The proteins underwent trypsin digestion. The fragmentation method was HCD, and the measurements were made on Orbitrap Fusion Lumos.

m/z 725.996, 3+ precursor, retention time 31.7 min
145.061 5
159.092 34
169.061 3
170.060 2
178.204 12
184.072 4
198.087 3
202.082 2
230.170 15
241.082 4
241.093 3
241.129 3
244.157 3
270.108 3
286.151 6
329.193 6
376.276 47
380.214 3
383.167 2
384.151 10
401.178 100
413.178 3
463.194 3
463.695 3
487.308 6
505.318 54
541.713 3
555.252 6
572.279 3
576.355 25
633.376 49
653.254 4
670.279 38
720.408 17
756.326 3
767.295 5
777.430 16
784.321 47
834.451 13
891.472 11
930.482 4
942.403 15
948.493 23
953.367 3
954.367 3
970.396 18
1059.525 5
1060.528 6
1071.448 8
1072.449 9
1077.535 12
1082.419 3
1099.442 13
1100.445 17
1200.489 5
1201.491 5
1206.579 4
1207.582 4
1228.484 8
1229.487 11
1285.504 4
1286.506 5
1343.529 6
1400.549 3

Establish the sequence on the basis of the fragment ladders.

With m/z 725.996 and charge 3+, the precursor has a neutral mass of 2174.966 Da.

The y-ion series, read from the C-terminus, with a start of 19.018 (water plus a proton):
y1 376.276: +357.258 = K(+229.16)
y2 505.318: +129.042 = E
y3 576.355: +71.037 = A
y4 633.376: +57.021 = G
y5 720.408: +87.032 = S
y6 777.430: +57.022 = G
y7 834.451: +57.021 = G
y8 891.472: +57.021 = G
y9 948.493: +57.021 = G
y10 1077.535: +129.042 = E
y11 1206.579: +129.044 = E
From the last y ion to the intact peptide (MH+): 969.39 = a gap that this step does not resolve

The b-ion series, read from the N-terminus, with a start of 1.007 (one proton):
b2 286.151: +285.144 = perhaps E + R, or V + W (order unknown)
b3 401.178: +115.027 = D
b5 555.252: +154.074 = perhaps G + P (order unknown)
b6 670.279: +115.027 = D
b7 784.321: +114.042 = N
b8 970.396: +186.075 = W
b9 1099.442: +129.046 = E
b10 1228.484: +129.042 = E
b11 1285.504: +57.020 = G

Partial sequence: [285.144]D[154.074]DNWEEGGGGSGAEK[TMT6plex].

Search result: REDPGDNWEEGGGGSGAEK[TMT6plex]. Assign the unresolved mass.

- RE: calculated 285.144, observed 285.144
- PG: calculated 154.074, observed 154.074
The peptide's calculated mass is 2174.967 Da.

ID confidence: 99%
What each peak is: GS internal 145.061 | W immonium 159.092 | GGS-H2O internal 184.072 | GGS internal 202.082 | intact tag 230.170 | y2-H2O²⁺ 244.157 | DPG internal 270.108 | b2 286.151 | y1 376.276 | y6-H2O²⁺ 380.214 | b3-H2O 383.167 | b3-NH3 384.151 | b3 401.178 | y2-H2O 487.308 | y2 505.318 | b9-NH3²⁺ 541.713 | b5 555.252 | y3 576.355 | y4 633.376 | b6-NH3 653.254 | b6 670.279 | y5 720.408 | a7 756.326 | b7-NH3 767.295 | y6 777.430 | b7 784.321 | y7 834.451 | y8 891.472 | y9-H2O 930.482 | a8 942.403 | y9 948.493 | b8-NH3 953.367 | b8-NH3 iso1 954.367 | b8 970.396 | y10-H2O 1059.525 | y10-H2O iso1 1060.528 | a9 1071.448 | a9 iso1 1072.449 | y10 1077.535 | b9-NH3 1082.419 | b9 1099.442 | b9 iso1 1100.445 | a10 1200.489 | a10 iso1 1201.491 | y11 1206.579 | y11 iso1 1207.582 | b10 1228.484 | b10 iso1 1229.487 | b11 1285.504 | b11 iso1 1286.506